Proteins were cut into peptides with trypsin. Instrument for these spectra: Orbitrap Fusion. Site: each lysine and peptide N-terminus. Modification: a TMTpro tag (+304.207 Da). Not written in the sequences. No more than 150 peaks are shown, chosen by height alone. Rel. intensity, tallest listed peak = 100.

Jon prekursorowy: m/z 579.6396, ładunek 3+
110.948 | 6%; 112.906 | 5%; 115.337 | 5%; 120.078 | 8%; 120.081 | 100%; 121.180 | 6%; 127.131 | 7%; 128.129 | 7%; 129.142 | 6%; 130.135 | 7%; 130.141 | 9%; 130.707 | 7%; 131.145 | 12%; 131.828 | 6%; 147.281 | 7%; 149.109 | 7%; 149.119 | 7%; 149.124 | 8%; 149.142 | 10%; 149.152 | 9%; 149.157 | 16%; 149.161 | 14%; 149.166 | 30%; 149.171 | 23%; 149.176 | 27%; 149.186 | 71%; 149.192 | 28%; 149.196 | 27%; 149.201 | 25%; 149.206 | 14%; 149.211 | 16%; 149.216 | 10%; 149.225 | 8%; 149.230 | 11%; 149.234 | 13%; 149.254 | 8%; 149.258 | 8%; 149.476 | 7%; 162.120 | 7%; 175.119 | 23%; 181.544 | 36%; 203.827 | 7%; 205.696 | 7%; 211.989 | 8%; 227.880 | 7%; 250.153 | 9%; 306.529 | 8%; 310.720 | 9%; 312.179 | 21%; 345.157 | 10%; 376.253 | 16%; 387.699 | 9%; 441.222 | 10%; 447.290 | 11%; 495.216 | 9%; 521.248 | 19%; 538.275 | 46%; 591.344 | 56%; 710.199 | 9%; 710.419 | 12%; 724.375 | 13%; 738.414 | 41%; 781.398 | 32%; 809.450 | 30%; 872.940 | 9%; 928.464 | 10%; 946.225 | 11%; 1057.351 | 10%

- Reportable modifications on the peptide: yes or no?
  None to report.

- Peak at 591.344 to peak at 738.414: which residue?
  A residue mass of 147.068, that of phenylalanine (F), matches the observed gap of 147.070.

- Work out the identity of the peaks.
  175.119 y1+, 312.179 y2+, 441.222 y3+, 538.275 y4+, 724.375 y6+, 781.398 y7+, 928.464 y8+, 376.253 b1+, 447.290 b2+, 591.344 b4+, 738.414 b5+, 809.450 b6+, 521.248 y4-NH3+, 710.419 a5+, 120.081 imm. F, 127.131 tag reporter, 128.129 tag reporter, 129.142 tag reporter, 130.135 tag reporter, 130.141 tag reporter, 131.145 tag reporter

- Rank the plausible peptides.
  {"AASGFAFGSVPEHR": "almost certain, 99%"}